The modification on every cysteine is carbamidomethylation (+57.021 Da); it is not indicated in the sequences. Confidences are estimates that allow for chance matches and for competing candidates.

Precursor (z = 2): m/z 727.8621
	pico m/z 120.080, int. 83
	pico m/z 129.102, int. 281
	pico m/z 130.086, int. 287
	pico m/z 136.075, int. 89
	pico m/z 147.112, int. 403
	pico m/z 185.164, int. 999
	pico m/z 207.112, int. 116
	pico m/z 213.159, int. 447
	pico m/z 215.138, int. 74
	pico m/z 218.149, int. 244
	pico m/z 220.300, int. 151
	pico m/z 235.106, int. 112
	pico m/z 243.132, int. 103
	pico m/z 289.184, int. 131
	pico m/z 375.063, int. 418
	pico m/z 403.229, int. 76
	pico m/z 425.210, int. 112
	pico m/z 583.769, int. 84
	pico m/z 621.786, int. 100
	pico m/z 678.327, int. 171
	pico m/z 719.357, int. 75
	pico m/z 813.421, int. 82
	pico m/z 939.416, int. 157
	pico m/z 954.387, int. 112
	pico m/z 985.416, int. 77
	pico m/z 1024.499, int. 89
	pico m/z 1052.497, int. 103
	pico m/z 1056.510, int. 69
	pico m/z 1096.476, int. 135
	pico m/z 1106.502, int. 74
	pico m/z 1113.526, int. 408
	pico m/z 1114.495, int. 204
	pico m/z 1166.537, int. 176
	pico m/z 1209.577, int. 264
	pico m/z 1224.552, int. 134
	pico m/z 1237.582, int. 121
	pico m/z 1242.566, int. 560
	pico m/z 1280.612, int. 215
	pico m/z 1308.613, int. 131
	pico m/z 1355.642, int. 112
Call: VLEGNEQFINAAK plus a sodium ion in place of a proton (+21.982 Da), site not determined
Assignment confidence: fairly high, 90%
From protein: Trypsin (P00761)
Protein positions: 65-77
Neutral mass: 1453.710 Da
Peak labels:
| m/z | ion |
|---|---|
| 147.112 | y1 |
| 218.149 | y2 |
| 289.184 | y3 |
| 403.229 | y4 |
| 1056.510 | y9 |
| 1113.526 | y10 |
| 1242.566 | y11 |
| 621.786 | y11++ |
| 1355.642 | y12 |
| 678.327 | y12++ |
| 213.159 | b2 |
| 939.416 | b8 |
| 1052.497 | b9 |
| 1166.537 | b10 |
| 1237.582 | b11 |
| 1308.613 | b12 |
| 129.102 | y1-H2O |
| 130.086 | y1-NH3 |
| 1224.552 | y11-H2O |
| 185.164 | a2 |
| 1024.499 | a9 |
| 1209.577 | a11 |
| 1280.612 | a12 |
| 719.357 | precursor-NH3++ |
| 215.138 | int. LE-CO |
| 243.132 | int. LE |
| 120.080 | F immonium |

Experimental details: Digestion of the proteins employed trypsin. Instrument used: Q Exactive HF. Fragmentation used: HCD.